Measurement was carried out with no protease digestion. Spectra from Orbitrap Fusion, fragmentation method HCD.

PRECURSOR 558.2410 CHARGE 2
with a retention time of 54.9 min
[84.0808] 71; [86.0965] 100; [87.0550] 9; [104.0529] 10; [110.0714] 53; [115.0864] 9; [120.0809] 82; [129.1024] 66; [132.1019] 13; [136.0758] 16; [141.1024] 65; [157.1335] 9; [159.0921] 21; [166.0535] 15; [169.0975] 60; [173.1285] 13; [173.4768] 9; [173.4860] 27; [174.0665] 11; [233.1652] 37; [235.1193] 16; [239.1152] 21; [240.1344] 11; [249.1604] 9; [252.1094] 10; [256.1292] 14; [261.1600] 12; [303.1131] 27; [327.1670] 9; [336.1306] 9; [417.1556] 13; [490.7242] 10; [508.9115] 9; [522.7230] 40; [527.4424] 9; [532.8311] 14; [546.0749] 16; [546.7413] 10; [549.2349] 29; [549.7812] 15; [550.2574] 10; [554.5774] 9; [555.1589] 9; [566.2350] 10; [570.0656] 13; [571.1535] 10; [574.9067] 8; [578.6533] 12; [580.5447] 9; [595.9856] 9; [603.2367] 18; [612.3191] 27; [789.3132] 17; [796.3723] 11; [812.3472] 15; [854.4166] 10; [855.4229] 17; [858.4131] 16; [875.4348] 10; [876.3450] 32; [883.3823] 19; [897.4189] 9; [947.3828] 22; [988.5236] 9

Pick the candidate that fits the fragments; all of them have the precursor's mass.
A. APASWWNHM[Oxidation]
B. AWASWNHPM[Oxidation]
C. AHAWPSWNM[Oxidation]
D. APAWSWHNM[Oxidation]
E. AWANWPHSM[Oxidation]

The answer is A, APASWWNHM[Oxidation]. How many b and y ions match? 11 for A, 2 for B, 2 for C, 8 for D and 2 for E.

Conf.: 99%
Assignments: 166.05 is y1 | 303.11 is y2 | 417.16 is y3 | 603.24 is y4 | 789.31 is y5 | 876.35 is y6 | 947.38 is y7 | 522.72 is y8^2+ | 169.10 is b2 | 240.13 is b3 | 327.17 is b4 | 239.12 is y2-64 | 812.35 is y6-64 | 883.38 is y7-64 | 490.72 is y8-64^2+ | 141.10 is a2 | 549.23 is parent-18^2+ | 256.13 is internal PAS | 87.06 is Imm-N | 104.05 is Imm-M | 110.07 is Imm-H | 159.09 is Imm-W